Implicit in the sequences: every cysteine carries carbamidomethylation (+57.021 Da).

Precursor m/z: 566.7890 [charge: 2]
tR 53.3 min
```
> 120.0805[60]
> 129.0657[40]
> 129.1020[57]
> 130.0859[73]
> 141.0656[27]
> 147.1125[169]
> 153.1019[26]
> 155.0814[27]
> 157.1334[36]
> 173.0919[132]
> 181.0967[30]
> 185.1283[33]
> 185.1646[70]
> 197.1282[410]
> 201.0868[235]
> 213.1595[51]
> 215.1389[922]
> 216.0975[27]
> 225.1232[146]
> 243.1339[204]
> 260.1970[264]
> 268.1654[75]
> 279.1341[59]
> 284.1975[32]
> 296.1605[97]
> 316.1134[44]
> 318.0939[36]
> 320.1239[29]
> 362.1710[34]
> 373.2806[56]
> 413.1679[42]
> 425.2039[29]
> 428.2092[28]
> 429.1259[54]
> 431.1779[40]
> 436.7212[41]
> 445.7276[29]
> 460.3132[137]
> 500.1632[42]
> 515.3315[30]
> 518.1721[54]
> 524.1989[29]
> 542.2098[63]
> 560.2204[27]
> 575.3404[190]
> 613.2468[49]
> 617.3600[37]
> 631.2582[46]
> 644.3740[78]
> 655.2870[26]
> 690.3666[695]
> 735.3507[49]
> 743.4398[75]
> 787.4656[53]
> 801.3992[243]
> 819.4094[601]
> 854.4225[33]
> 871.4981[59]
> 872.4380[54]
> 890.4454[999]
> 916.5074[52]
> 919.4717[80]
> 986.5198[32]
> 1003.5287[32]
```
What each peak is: 129.1020 is y1-H2O+; 130.0859 is y1-NH3+; 147.1125 is y1+; 157.1334 is LA-CO internal; 173.0919 is AE-CO internal; 185.1283 is LA internal; 201.0868 is AE internal; 215.1389 is a2+; 225.1232 is b2-H2O+; 243.1339 is b2+; 260.1970 is y2+; 296.1605 is b3-H2O+; 316.1134 is AED internal; 318.0939 is DDS internal; 373.2806 is y3+; 425.2039 is b4-H2O+; 431.1779 is DDSI internal; 436.7212 is y8-H2O++; 445.7276 is y8++; 460.3132 is y4+; 575.3404 is y5+; 690.3666 is y6+; 801.3992 is y7-H2O+; 819.4094 is y7+; 872.4380 is y8-H2O+; 890.4454 is y8+; 1003.5287 is y9+
Proposed sequence: ELAEDDSILK
Confidence: secure
Could also be: none close
Modifications: none; Molecular formula: C48H81N11O20; Theoretical neutral mass: 1131.5659 Da; Error: -2.2 ppm; Explained intensity: 73%; Cleavages seen: 9 of 9; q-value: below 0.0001; Source protein: ATP synthase F(0) complex subunit e, mitochondrial (ATP5ME, P56385); Taxon: Homo sapiens

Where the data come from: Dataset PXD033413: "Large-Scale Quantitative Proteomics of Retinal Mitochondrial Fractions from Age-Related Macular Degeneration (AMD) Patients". The biological material was derived from Homo sapiens. Experimental condition: material: retinal pigment epithelium, organelle-enriched fraction; clinical group: no AMD (Minnesota Grading System stage 1). The proteins had been digested by trypsin. Measured on Orbitrap Fusion Lumos.